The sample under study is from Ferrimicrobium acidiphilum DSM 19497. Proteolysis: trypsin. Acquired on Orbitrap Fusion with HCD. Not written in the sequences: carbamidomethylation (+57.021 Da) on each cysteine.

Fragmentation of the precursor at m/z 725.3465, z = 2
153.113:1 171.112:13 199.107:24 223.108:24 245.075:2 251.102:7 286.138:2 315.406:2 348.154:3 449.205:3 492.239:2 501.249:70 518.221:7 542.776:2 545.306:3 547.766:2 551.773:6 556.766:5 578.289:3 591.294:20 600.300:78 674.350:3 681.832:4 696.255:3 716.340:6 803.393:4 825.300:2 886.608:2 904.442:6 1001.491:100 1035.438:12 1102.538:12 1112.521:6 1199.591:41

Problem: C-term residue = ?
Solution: R, that is, arginine.

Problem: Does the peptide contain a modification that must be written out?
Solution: Negative.

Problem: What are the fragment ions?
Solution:
y4	545.306
y5 +E	674.350
y6 +E	803.393
y7 +T	904.442
y8 +P	1001.491
y8++	501.249
y9 +T	1102.538
y9++	551.773
y10 +P	1199.591
y10++	600.300
y11++ +Y	681.832
b2 +SY	251.102
b3 +P	348.154
b4 +T	449.205
y8-H2O++	492.239
y10-H2O++	591.294
a2	223.108
p-H2O++	716.340
internal PT-CO	171.112
internal PT	199.107

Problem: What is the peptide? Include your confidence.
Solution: SYPTPTEEQELR 0.99